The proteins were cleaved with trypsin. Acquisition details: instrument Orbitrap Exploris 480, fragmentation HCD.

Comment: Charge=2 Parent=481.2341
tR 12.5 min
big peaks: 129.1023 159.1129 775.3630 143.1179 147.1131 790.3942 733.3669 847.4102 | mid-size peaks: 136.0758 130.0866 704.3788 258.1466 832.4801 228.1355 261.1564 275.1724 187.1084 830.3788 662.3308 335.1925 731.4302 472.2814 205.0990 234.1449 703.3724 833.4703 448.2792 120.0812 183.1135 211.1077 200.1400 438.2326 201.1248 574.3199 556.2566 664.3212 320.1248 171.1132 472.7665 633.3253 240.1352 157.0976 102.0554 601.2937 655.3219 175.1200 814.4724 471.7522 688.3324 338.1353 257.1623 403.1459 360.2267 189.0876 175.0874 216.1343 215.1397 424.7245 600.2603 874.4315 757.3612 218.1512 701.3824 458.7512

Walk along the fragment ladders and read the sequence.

At charge 2+, a precursor m/z of 481.2341 gives a neutral mass of 960.454 Da.

y series, reading in from the C-terminus, initial value water plus a proton (19.018):
y1 147.1131: +128.0953 = K
y2 275.1724: +128.0593 = Q
y3 438.2326: +163.0602 = Y
y4 601.2937: +163.0611 = Y
y5 688.3324: +87.0387 = S
y6 775.3630: +87.0306 = S
y7 874.4315: +99.0685 = V
The whole peptide (MH+) lies 87.03 above the last y ion, matching S

The assignment is SVSSYYQK, and calculation gives its mass as 960.455 Da.

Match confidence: 0.99
Assignments: 129.1023: y1-H2O, 130.0866: y1-NH3, 136.0758: immonium Y, 147.1131: y1, 159.1129: a2, 187.1084: b2, 257.1623: y2-H2O, 258.1466: y2-NH3, 275.1724: y2, 320.1248: internal SSY-H2O, 338.1353: internal SSY, 438.2326: y3, 601.2937: y4, 688.3324: y5, 757.3612: y6-H2O, 775.3630: y6, 874.4315: y7